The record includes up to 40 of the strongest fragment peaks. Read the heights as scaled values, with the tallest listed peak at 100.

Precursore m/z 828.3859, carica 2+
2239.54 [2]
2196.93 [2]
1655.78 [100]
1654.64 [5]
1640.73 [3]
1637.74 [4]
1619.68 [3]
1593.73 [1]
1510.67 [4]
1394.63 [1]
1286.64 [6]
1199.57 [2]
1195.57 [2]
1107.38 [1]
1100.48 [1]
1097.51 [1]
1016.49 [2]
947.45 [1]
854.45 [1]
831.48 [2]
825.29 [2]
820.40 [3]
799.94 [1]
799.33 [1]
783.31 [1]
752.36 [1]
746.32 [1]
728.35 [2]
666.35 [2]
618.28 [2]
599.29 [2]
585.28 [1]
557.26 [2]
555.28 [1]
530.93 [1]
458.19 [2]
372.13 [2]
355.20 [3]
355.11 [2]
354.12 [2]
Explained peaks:
- 599.29: b5
- 666.35: y5
- 728.35: b6
- 746.32: b12-H2O++
- 1510.67: y12-NH3
- 1655.78: precursor
Proposed sequence: KEFGHEFDLYENK
Confidence: fairly confident
PTMs: none
Calculated mass: 1654.7627 Da
Error: -3.3 ppm
Share of listed intensity explained: 62%
Cleavages seen: 3 of 12
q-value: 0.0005
Observed mass: 1654.757 Da

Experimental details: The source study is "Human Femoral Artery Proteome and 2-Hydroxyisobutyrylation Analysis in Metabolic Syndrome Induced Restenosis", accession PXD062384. In terms of species, the sample is from Homo sapiens. Digestion: trypsin. For these measurements the instrument was timsTOF Pro. The software merged each recognised isotope cluster into one peak at charge 1.